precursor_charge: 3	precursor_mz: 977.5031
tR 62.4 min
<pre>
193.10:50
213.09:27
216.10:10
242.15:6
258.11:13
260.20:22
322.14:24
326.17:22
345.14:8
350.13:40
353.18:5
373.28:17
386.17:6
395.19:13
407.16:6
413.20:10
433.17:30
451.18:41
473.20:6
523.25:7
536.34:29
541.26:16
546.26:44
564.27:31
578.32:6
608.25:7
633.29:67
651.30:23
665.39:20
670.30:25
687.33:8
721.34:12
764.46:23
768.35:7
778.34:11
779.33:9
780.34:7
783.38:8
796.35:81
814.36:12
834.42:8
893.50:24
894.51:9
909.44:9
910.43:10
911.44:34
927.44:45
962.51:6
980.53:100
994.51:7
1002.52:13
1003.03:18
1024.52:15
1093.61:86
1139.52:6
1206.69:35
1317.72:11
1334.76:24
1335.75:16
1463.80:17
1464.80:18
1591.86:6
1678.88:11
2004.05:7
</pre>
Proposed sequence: [Carbamidomethyl]-YETLSYLPDLSQEQLLSEVEYLLK [75%]
Precursor neutral mass: 2929.487 Da
Peak identities: 260.20 y2, 373.28 y3, 536.34 y4, 665.39 y5, 764.46 y6, 893.50 y7, 980.53 y8, 1093.61 y9, 1206.69 y10, 1334.76 y11, 1463.80 y12, 1591.86 y13, 1678.88 y14, 2004.05 y17, 1002.52 y17++, 350.13 b2, 451.18 b3, 564.27 b4, 651.30 b5, 814.36 b6, 927.44 b7, 1139.52 b9, 962.51 y8-H2O, 1317.72 y11-NH3, 433.17 b3-H2O, 546.26 b4-H2O, 633.29 b5-H2O, 796.35 b6-H2O, 909.44 b7-H2O, 193.10 a1, 322.14 a2, 213.09 internal PD, 216.10 internal SQ, 242.15 internal QL, 258.11 internal QE, 326.17 internal LPD, 345.14 internal SQE, 386.17 internal QEQ, 413.20 internal PDLS, 473.20 internal SQEQ, 541.26 internal PDLSQ, 670.30 internal PDLSQE, 1003.03 y17++ iso1, 1464.80 y12 iso1

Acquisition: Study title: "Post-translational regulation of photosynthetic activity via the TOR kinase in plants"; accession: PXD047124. Taxon: Nicotiana benthamiana. The digest was prepared with trypsin. For these measurements the instrument was Q Exactive and fragmentation was done by HCD.